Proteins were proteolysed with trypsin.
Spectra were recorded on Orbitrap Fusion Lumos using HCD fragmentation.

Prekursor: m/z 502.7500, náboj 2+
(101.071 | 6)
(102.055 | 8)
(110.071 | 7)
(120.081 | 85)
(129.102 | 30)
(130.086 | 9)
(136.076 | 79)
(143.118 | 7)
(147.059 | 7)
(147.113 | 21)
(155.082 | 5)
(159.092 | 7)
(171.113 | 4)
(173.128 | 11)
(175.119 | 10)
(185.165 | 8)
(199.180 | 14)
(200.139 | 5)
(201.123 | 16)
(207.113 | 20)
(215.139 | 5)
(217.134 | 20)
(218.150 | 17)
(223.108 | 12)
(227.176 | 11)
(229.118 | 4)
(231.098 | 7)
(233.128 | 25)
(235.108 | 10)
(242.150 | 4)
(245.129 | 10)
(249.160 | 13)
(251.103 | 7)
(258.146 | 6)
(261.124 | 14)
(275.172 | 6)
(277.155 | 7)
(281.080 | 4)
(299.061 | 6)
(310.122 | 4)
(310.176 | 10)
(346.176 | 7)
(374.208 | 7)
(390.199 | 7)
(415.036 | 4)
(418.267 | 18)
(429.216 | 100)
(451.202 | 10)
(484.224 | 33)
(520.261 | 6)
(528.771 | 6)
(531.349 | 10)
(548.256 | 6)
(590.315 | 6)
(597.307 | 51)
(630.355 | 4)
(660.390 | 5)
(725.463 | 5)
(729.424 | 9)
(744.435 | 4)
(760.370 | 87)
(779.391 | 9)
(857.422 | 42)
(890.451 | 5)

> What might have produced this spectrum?
FPYLC[Propionamide]YK
Chance of being right: 0.90
Lower-ranked matches: none close

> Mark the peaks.
147.11 (y1 +K), 310.18 (y2 +Y), 484.22 (y3 +C[Propionamide]), 597.31 (y4 +L), 760.37 (y5 +Y), 857.42 (y6 +P), 429.22 (y6^2), 245.13 (b2 +FP), 129.10 (y1-H2O), 130.09 (y1-NH3), 217.13 (a2), 233.13 (int(PY-CO)), 249.16 (int(YL-CO)), 261.12 (int(PY)), 277.16 (int(YL)), 374.21 (int(PYL)), 451.20 (int(YLC[Propionamide])), 548.26 (int(PYLC[Propionamide])), 120.08 (immonium F), 136.08 (immonium Y)

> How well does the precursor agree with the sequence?
By calculation the m/z is 502.7491, which means an error of +1.7 ppm.